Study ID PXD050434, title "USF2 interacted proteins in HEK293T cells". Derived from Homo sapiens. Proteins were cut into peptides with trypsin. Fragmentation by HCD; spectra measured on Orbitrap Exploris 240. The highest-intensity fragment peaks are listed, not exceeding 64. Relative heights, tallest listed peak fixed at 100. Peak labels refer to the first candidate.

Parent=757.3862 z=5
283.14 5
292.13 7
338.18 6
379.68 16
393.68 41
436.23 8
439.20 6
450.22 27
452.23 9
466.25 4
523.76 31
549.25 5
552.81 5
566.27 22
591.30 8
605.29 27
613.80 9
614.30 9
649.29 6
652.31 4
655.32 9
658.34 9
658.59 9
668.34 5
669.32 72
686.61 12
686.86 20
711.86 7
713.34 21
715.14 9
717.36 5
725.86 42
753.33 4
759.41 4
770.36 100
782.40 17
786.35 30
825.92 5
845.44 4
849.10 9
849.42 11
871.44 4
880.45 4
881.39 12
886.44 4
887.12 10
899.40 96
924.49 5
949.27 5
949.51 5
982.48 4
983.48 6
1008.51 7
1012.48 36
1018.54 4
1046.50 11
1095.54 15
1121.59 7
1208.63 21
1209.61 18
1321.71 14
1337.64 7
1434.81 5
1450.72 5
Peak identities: 338.18 -> y2 | 452.23 -> y3 | 566.27 -> y4 | 713.34 -> y5 | 770.36 -> y6 | 899.40 -> y7 | 1012.48 -> y8 | 649.29 -> b5 | 786.35 -> b6 | 393.68 -> b6 2+ | 450.22 -> b7 2+ | 1046.50 -> b8 | 523.76 -> b8 2+ | 605.29 -> b9 2+ | 1337.64 -> b10 | 669.32 -> b10 2+ | 1450.72 -> b11 | 725.86 -> b11 2+ | 782.40 -> b12 2+ | 825.92 -> b13 2+ | 753.33 -> y6-NH3 | 881.39 -> y7-H2O | 668.34 -> y11-H2O 2+ | 711.86 -> y12-H2O 2+ | 292.13 -> int YQ | 439.20 -> int FYQ
Rank 1: DERTFHIFYQLLSGAGEHLKSDLLLEGFNNYR (high, 99%)
Modified residues: none; Elemental formula: C172H256N46O51; Calculated monoisotopic mass: 3781.8853 Da; Error: +2.5 ppm; Matched intensity: 68%; Backbone bonds with an ion: 16 of 31; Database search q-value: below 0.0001; Organism: Homo sapiens; Neutral mass: 3781.895 Da; Order not fixed by the main ion series: D1-F5, G14-L24, Y31-R32